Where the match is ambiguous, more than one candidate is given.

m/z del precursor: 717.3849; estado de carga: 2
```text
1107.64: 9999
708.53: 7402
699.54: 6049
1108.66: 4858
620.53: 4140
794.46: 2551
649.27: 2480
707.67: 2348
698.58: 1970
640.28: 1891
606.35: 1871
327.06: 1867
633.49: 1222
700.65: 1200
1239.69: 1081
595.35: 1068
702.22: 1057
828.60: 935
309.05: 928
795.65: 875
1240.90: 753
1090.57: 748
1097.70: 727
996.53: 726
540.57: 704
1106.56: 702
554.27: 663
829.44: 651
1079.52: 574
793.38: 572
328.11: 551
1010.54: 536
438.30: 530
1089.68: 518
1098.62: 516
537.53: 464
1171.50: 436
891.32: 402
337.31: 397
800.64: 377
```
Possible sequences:
1. HGK[Label:2H(4)]PTDSTPATWK[Label:2H(4)] - secure
Protein: H/ACA ribonucleoprotein complex subunit DKC1 (DKC1, O60832)
Position in protein: 401-413
Neutral mass: 1432.755 Da
Order not shown by the fragments: T5-D6, P9-A10, W12-K13
Ion assignments:
b3-18 309.05
b3 327.06
y2 337.31
y3 438.30
y10^2 554.27
y5 606.35
y11^2 620.53
b12-18^2 633.49
b6 640.28
y12^2 649.27
y6 707.67
precursor-18^2 708.53
y7 794.46
y7 isotope 795.65
b8 828.60
b10 996.53
y9 1010.54
b11-18 1079.52
y10-18 1089.68
y10-17 1090.57
b11 1097.70
b11 isotope 1098.62
y10 1107.64
y10 isotope 1108.66
y11 1239.69

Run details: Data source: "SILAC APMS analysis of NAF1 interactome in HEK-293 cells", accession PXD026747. Taxon: Homo sapiens. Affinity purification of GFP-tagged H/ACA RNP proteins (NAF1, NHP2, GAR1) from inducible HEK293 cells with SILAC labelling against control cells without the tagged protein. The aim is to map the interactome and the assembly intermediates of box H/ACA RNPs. Experimental condition: strain: Flp-In T-REx 293; material: cells; time: 3 h induction. Enzymatic digestion was performed using trypsin. The instrument used was LTQ Orbitrap Elite. Low-resolution MS/MS; allow 0.5 m/z on fragment masses.